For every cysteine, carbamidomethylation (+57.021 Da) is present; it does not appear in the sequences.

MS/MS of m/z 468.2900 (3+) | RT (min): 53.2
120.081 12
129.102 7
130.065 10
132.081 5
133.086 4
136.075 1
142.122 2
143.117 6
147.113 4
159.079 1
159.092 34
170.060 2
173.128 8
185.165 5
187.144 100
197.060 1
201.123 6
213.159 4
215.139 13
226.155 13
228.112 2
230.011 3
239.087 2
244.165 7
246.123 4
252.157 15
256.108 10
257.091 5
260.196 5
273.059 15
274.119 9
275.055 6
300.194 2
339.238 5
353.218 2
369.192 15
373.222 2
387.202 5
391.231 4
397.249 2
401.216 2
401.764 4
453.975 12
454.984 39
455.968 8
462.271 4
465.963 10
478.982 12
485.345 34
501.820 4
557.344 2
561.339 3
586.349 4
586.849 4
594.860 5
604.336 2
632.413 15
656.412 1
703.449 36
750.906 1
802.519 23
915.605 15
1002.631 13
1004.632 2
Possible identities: {"TLWSLVAFPKLK": 0.90}
Modifications: none
Monoisotopic mass: 1401.8384 Da
Precursor error: +6.9 ppm
Matched intensity: 69%
Backbone bonds with an ion: 9 of 11
Species: Homo sapiens
Order not shown by the fragments: T1-L2, P9-K10
Ions assigned:
147.11  y1
260.20  y2
485.35  y4
632.41  y5
703.45  y6
802.52  y7
401.76  y7^2+
915.61  y8
1002.63  y9
501.82  y9^2+
594.86  y10^2+
215.14  b2
401.22  b3
129.10  y1-H2O
586.35  y10-NH3^2+
187.14  a2
373.22  a3
173.13  internal SL-CO
185.17  internal LV-CO
201.12  internal SL
213.16  internal LV
226.16  internal PK
246.12  internal WS-CO
256.11  internal WS-H2O
274.12  internal WS
300.19  internal SLV
339.24  internal PKL
369.19  internal LWS-H2O
387.20  internal LWS
120.08  imm F
159.09  imm W
586.85  y10-NH3^2+ 13C

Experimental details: Sample organism: Homo sapiens. Digestion was done with trypsin. MS2 fragmentation method: HCD.